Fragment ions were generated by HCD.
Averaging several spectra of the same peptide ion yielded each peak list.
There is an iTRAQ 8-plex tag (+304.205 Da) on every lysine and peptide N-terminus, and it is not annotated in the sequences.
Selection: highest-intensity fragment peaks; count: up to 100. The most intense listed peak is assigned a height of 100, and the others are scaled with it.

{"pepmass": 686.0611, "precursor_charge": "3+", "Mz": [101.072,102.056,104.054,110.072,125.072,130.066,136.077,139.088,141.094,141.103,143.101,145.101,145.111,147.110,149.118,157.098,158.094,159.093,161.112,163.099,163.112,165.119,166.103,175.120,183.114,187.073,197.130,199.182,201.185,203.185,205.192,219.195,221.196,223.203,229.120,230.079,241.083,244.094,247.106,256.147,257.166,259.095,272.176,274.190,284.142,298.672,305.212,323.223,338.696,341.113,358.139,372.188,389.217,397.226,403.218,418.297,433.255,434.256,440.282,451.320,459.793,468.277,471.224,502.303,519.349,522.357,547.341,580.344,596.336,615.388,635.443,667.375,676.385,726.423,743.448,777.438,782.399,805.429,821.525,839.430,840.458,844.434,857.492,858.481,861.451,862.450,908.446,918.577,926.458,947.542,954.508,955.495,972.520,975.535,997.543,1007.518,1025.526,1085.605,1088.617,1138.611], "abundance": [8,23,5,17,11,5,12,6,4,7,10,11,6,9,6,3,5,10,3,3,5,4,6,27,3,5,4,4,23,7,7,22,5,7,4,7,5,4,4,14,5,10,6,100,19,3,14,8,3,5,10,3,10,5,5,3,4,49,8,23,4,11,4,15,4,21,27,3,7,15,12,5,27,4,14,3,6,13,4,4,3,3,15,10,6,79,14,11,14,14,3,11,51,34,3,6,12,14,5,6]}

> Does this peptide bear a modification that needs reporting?
Negative.

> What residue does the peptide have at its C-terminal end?
K, that is, lysine.

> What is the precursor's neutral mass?
Evaluating 3 × (m/z − 1.00728) gives 2055.161 Da.

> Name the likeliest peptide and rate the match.
YQADGSVIPWLAK, probability 99%

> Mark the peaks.
101.072 -> imm. Q, 136.077 -> imm. Y, 159.093 -> imm. W, 305.212 -> cleaved tag, 440.282 -> a1, 451.320 -> y1, 459.793 -> y5++, 468.277 -> b1, 522.357 -> y2, 596.336 -> b2, 635.443 -> y3, 667.375 -> b3, 782.399 -> b4, 821.525 -> y4, 839.430 -> b5, 908.446 -> b6-H2O, 918.577 -> y5, 926.458 -> b6, 997.543 -> a7, 1007.518 -> b7-H2O, 1025.526 -> b7, 1138.611 -> b8

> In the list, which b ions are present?
b1, b2, b3, b4, b5, b6, b7 and b8.

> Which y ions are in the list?
y1, y2, y3, y4 and y5.

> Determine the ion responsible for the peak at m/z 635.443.
Ion: y3. m/z: 635.443. Corresponds to the last 3 residues (LAK), charge 1+.